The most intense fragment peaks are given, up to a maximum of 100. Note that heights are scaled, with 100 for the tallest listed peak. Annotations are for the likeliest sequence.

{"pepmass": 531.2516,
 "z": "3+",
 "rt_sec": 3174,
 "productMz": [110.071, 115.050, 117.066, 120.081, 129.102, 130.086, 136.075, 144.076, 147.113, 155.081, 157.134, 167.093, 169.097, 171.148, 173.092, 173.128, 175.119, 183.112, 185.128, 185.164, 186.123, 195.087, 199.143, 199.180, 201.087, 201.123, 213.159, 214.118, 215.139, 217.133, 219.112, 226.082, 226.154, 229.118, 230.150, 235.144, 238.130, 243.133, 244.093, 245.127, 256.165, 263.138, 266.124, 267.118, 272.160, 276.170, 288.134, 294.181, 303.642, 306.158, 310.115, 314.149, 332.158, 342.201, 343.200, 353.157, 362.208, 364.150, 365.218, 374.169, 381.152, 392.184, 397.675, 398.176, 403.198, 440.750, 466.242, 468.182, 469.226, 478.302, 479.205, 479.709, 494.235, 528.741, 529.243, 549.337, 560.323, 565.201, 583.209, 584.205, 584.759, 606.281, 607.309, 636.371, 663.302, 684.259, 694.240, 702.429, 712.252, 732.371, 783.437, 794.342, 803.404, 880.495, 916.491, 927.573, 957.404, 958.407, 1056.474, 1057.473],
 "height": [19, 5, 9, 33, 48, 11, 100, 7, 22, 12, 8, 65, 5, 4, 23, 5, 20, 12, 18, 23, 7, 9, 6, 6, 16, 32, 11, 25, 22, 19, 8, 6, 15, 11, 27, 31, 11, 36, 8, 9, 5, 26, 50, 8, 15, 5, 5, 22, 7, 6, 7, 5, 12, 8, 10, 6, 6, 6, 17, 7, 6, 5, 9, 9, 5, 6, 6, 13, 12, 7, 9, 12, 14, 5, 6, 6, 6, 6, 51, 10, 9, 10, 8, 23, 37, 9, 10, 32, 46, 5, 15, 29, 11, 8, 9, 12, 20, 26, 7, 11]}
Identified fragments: y1 +K = 147.113; y2 +F = 294.181; y3 +A = 365.218; y3++ = 183.112; y4 +L = 478.302; y5 +A = 549.337; y6 +S = 636.371; y7 +F = 783.437; y8 +P = 880.495; y8++ = 440.750; b1 +[Carbamidomethyl]-H = 195.087; b2 +A = 266.124; b3 +S = 353.157; b4 +D = 468.182; b5 +D = 583.209; b6 +E = 712.252; y1-H2O = 129.102; y1-NH3 = 130.086; y2-H2O = 276.170; b5-H2O = 565.201; b6-H2O = 694.240; a1 = 167.093; a2 = 238.130; a6 = 684.259; internal ALA = 256.165; internal SAL = 272.160; internal PFS-H2O = 314.149; internal PFS = 332.158; internal SALA = 343.200; internal EPF = 374.169; internal PFSA = 403.198; imm. H = 110.071; imm. F = 120.081
Best candidate: [Carbamidomethyl]-HASDDEPFSALAFK
Reliability: 50%
Not ruled out: H[Carbamidomethyl]ASDDEPFSALAFK, probability 40%
The fragments leave the site open.
Protein match: Elongation factor G (fusA, P0A6N0)
Protein positions: 310-323
Neutral mass: 1590.733 Da

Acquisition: The sample material stems from Escherichia coli. The peptides result from digestion with trypsin. Spectra from Q Exactive, fragmentation method HCD.